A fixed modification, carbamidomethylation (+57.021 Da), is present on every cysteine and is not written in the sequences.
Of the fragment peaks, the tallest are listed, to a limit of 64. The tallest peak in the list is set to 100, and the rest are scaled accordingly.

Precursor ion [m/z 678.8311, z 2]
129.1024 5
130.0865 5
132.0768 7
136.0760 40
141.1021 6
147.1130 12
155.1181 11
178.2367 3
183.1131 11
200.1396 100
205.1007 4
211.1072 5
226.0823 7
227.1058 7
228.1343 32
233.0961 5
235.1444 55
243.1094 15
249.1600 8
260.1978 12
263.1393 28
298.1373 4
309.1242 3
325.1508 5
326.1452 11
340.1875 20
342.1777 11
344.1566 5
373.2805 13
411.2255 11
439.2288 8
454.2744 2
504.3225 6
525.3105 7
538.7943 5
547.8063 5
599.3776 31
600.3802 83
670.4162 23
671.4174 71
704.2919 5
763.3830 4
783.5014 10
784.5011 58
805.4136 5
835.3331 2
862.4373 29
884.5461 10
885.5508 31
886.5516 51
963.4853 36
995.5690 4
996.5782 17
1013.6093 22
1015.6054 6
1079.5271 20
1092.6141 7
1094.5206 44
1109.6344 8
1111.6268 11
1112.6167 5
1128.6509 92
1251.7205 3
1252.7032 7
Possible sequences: {"YVMTGADDMLIK": "confident, 99%"}
PTMs: none; Theoretical neutral mass: 1355.6465 Da; Intensity explained: 25%; Cleavages seen: 8 of 11; Residues whose order the peaks leave open: Y1-V2, A6-D8
Assignments:
129.1024 5 y1-H2O
130.0865 5 y1-NH3
132.0768 7 ?
136.0760 40 imm. Y
141.1021 6 ?
147.1130 12 y1
155.1181 11 ?
178.2367 3 ?
183.1131 11 ?
200.1396 100 ?
205.1007 4 ?
211.1072 5 ?
226.0823 7 ?
227.1058 7 ?
228.1343 32 ?
233.0961 5 ?
235.1444 55 a2
243.1094 15 ?
249.1600 8 ?
260.1978 12 y2
263.1393 28 b2
298.1373 4 ?
309.1242 3 ?
325.1508 5 ?
326.1452 11 ?
340.1875 20 ?
342.1777 11 ?
344.1566 5 ?
373.2805 13 y3
411.2255 11 ?
439.2288 8 ?
454.2744 2 ?
504.3225 6 y4
525.3105 7 ?
538.7943 5 ?
547.8063 5 ?
599.3776 31 ?
600.3802 83 ?
670.4162 23 ?
671.4174 71 ?
704.2919 5 ?
763.3830 4 ?
783.5014 10 ?
784.5011 58 ?
805.4136 5 y7
835.3331 2 b8-H2O
862.4373 29 y8
884.5461 10 ?
885.5508 31 ?
886.5516 51 ?
963.4853 36 y9
995.5690 4 ?
996.5782 17 ?
1013.6093 22 ?
1015.6054 6 ?
1079.5271 20 ?
1092.6141 7 ?
1094.5206 44 y10
1109.6344 8 ?
1111.6268 11 ?
1112.6167 5 ?
1128.6509 92 ?
1251.7205 3 ?
1252.7032 7 ?

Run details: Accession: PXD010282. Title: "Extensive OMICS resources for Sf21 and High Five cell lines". Species listed for the study: Spodoptera frugiperda and Trichoplusia ni. Sample details: strain: High Five; material: cells; extract: tryptic peptides, high pH reversed-phase prefractionated; method: MaxQuant Andromeda peak list, HCD FTMS. Cleavage enzyme: trypsin. Charge deconvolution was applied to those fragments whose charge was readable.